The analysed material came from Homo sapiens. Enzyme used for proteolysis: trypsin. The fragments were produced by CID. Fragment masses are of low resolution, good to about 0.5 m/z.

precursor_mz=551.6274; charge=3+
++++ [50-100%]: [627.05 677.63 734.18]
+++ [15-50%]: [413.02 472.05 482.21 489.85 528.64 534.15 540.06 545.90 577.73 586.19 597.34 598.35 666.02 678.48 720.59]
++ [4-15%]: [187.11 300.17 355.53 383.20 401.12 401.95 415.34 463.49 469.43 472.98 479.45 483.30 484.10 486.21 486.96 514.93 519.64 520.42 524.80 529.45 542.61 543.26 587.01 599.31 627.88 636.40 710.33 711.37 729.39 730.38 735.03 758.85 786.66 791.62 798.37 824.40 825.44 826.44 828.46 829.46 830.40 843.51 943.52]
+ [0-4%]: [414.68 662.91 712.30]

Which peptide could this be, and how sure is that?
ADITWELPDKSHLK - 99%

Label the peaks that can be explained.
* 187.11 = b2
* 300.17 = b3
* 383.20 = b4-H2O
* 401.12 = b4
* 401.95 = b4 M+1
* 413.02 = y7²⁺
* 415.34 = b7²⁺
* 469.43 = y8²⁺
* 489.85 = y12³⁺
* 534.15 = y9²⁺
* 545.90 = precursor-H2O³⁺
* 627.05 = y10²⁺
* 677.63 = y11²⁺
* 710.33 = y6-NH3
* 734.18 = y12²⁺
* 791.62 = y13²⁺
* 824.40 = y7
* 829.46 = b7
* 830.40 = b7 M+1

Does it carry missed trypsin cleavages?
1 found, after K10.

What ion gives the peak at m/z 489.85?
It is y12³⁺ at m/z 489.85: the last 12 residues (ITWELPDKSHLK), charge 3+.

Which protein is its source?
Matrix-remodeling-associated protein 5 (MXRA5, Q9NR99), residues 2763 to 2776.